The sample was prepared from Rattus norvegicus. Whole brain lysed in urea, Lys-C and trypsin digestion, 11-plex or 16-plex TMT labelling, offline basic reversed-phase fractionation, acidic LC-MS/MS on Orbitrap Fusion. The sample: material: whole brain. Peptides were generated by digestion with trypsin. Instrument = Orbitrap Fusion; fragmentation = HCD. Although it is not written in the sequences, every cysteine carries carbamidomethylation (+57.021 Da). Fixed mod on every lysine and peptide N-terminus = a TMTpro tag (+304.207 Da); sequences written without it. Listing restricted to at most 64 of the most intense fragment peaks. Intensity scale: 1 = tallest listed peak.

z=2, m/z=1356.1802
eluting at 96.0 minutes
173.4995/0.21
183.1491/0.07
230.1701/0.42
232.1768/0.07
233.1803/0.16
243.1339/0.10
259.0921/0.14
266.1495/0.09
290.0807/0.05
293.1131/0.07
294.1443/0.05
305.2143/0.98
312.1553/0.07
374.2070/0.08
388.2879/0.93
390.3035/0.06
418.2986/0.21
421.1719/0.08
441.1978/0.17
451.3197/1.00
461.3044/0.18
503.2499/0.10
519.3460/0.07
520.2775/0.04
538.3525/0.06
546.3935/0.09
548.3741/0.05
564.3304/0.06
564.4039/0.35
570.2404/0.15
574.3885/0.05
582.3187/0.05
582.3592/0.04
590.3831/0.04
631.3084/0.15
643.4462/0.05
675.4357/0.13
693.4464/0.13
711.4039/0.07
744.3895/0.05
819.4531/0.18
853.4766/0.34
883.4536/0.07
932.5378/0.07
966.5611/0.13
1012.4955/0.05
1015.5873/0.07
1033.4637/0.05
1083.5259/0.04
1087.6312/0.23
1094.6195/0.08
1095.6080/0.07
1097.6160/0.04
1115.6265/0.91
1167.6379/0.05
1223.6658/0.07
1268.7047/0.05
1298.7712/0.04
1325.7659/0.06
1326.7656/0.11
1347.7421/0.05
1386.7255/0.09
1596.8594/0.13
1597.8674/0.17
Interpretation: LTANDIYAEFWAEGDEMK
Posterior probability: 0.99
PTMs: only the fixed ones | Elemental formula: C110[13C]14H185N23[15N]4O38S | Mass error: +0.5 ppm | Backbone bonds with an ion: 12 of 17 | From protein: cAMP and cAMP-inhibited cGMP 3',5'-cyclic phosphodiesterase 10A (Pde10a, Q9QYJ6) | Protein positions: 687-704 | Species: Rattus norvegicus | Neutral mass: 2710.346 Da
Labelled peaks: 305.2143 [tag ion], 390.3035 [a(1)], 418.2986 [b(1)], 451.3197 [y(1)], 519.3460 [b(2)], 582.3592 [y(2)], 590.3831 [b(3)], 711.4039 [y(3)], 819.4531 [b(5)], 883.4536 [y(5)], 932.5378 [b(6)], 1012.4955 [y(6)], 1083.5259 [y(7)], 1095.6080 [b(7)]